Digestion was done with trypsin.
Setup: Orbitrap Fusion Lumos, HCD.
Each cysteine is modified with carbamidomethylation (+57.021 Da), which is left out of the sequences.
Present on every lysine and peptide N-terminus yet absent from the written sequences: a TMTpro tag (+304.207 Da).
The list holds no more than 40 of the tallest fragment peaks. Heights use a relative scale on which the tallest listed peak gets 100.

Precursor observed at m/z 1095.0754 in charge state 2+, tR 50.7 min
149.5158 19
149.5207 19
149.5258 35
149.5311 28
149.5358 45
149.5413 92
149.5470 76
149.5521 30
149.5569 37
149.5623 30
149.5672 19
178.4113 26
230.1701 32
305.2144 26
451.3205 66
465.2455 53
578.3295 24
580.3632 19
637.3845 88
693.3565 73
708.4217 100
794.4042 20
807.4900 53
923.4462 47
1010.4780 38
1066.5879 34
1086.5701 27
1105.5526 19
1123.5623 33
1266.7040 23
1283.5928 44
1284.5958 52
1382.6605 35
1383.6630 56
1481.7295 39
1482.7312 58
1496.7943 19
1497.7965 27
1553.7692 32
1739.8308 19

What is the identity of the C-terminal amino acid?
K, that is, lysine.

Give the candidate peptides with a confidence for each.
CIDTESLCVVAGEK - very high, 99%

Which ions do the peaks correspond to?
mz,ion
305.2144,intact tag
451.3205,y1
465.2455,b1
578.3295,b2
580.3632,y2
637.3845,y3
693.3565,b3
708.4217,y4
794.4042,b4
807.4900,y5
923.4462,b5
1010.4780,b6
1066.5879,y7
1086.5701,prec-NH3++
1105.5526,b7-H2O
1123.5623,b7
1266.7040,y9
1283.5928,b8
1284.5958,b8 13C
1382.6605,b9
1383.6630,b9 13C
1481.7295,b10
1482.7312,b10 13C
1496.7943,y11
1497.7965,y11 13C

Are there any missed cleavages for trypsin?
No missed sites.

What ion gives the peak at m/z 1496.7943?
At m/z 1496.7943 the ion is y11, which denotes the last 11 residues (TESLCVVAGEK), charge 1+.

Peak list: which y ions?
y1, y2, y3, y4, y5, y7, y9 and y11.